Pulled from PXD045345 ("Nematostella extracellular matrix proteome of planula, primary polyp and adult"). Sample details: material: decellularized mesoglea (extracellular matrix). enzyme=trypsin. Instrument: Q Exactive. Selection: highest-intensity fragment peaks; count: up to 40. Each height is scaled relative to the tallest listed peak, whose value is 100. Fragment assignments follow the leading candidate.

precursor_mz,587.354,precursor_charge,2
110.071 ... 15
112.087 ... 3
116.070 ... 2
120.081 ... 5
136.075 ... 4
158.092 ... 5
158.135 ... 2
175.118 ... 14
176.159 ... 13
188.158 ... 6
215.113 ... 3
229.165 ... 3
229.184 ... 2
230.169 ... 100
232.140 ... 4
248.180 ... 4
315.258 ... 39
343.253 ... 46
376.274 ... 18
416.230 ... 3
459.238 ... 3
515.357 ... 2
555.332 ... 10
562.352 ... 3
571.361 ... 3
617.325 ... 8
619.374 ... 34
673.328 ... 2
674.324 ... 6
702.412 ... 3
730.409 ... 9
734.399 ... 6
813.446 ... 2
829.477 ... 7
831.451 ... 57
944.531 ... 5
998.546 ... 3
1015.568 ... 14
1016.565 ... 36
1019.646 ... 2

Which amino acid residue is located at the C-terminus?
Arginine, R.

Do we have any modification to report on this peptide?
Yes. Modification(s): a TMT 6/10/11-plex tag on the N-terminus and carbamidomethylation on C2.

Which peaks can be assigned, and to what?
175.118 y1 +R, 232.140 y2 +G, 831.451 y7, 416.230 y7(2+), 343.253 b1 +[+229.1629]-L, 617.325 b3 +C[+57.0215]N, 730.409 b4 +I, 829.477 b5 +V, 158.092 y1-NH3, 215.113 y2-NH3, 315.258 a1, 702.412 a4, 112.087 Imm-R-NH3, 230.169 tag ion

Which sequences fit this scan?
[+229.1629]-LC[+57.0215]NIVIGR
Certainty: 0.99
Runners-up: none

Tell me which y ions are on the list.
y1, y2 and y7.

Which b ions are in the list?
b1, b3, b4 and b5.